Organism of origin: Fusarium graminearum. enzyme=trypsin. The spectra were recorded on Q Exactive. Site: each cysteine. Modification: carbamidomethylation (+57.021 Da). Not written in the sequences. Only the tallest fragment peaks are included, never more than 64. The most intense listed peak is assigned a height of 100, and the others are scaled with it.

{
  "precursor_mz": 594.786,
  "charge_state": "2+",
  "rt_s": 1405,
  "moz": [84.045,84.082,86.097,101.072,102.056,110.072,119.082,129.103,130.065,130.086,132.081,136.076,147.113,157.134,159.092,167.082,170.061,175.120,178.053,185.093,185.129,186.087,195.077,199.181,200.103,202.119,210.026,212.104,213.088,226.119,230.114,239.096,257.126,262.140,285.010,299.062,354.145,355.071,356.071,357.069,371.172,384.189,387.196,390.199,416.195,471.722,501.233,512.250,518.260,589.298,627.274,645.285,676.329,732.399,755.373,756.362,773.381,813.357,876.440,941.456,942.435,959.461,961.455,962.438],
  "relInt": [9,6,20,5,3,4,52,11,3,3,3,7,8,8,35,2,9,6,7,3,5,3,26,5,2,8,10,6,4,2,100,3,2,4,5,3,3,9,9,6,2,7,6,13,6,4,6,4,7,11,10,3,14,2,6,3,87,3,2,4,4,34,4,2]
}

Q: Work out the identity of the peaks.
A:
y1: 147.113
y2: 262.140
y4: 390.199
y5: 518.260
y6: 589.298
y7: 676.329
y8: 773.381
y8++: 387.196
y9: 959.461
b2: 230.114
b3: 416.195
y1-H2O: 129.103
y1-NH3: 130.086
y5-NH3: 501.233
y8-H2O: 755.373
y8-NH3: 756.362
y9-H2O: 941.456
y9-NH3: 942.435
y9-NH3++: 471.722
b2-H2O: 212.104
b2-NH3: 213.088
a2: 202.119
internal PS-H2O: 167.082
internal PS: 185.093
internal QG: 186.087
internal AQ: 200.103
internal AQG: 257.126
internal WPS: 371.172
internal PSAQ: 384.189
internal PSAQGA: 512.250
Imm-Q-NH3: 84.045
Imm-K-NH3: 84.082
Imm-Q: 101.072
Imm-W: 159.092

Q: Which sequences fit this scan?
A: TQWPSAQGADK
Probability: 99%

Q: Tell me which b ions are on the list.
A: b2 and b3.

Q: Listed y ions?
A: y1, y2, y4, y5, y6, y7, y8 and y9.

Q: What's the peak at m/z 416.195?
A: m/z 416.195 = b3; the first 3 residues (TQW), charge 1+.

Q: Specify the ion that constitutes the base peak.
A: That peak, m/z 230.114, is b2: the first 2 residues (TQ), charge 1+.